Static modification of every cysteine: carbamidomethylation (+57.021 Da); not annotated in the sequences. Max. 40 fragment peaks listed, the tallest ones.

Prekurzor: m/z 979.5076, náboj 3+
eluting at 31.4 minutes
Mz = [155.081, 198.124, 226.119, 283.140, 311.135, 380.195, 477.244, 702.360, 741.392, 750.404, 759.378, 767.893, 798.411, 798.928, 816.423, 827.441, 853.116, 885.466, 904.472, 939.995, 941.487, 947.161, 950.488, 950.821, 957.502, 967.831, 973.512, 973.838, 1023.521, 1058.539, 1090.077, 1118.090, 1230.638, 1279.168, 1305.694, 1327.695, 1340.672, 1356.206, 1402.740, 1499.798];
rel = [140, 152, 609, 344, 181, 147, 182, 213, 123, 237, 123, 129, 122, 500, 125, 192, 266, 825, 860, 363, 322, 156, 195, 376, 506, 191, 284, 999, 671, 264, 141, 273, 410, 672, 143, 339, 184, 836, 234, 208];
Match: PQGPPPQGGNKPQGPPPPGKPQGPPAQGGSK (confident)
PTMs: none | Elemental formula: C129H202N40O39 | Calculated mass: 2935.5053 Da | Error: -1.5 ppm | From protein: Basic salivary proline-rich protein 1 (PRB1, P04280) | Species: Homo sapiens | Residues the ladder does not order: P6-Q7, G9-K11, P12-Q13, P18-K20, P21-Q22, P24-K31
Fragment matches: 741.392 (y(8)), 798.411 (y(9)), 1023.521 (y(11)), 1305.694 (y(14)), 1402.740 (y(15)), 1499.798 (y(16)), 750.404 (y(16)^2+), 798.928 (y(17)^2+), 827.441 (y(18)^2+), 939.995 (y(20)^2+), 1118.090 (y(24)^2+), 1230.638 (y(26)^2+), 1279.168 (y(27)^2+), 1327.695 (y(28)^2+), 885.466 (y(28)^3+), 1356.206 (y(29)^2+), 904.472 (y(29)^3+), 947.161 (y(30)^3+), 226.119 (b(2)), 283.140 (b(3)), 380.195 (b(4)), 477.244 (b(5)), 702.360 (b(7)), 759.378 (b(8)), 1058.539 (b(11)), 1340.672 (b(14)), 767.893 (b(16)^2+), 816.423 (b(17)^2+), 957.502 (b(20)^2+), 198.124 (a(2)), 973.512 (parent-H2O^3+), 973.838 (parent-NH3^3+), 155.081 (GP internal)

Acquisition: Sample: Homo sapiens. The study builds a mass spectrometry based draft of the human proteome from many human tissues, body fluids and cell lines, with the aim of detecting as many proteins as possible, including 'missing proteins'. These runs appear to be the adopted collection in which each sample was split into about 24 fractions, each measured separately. Cleavage enzyme: trypsin. Fragmentation = HCD.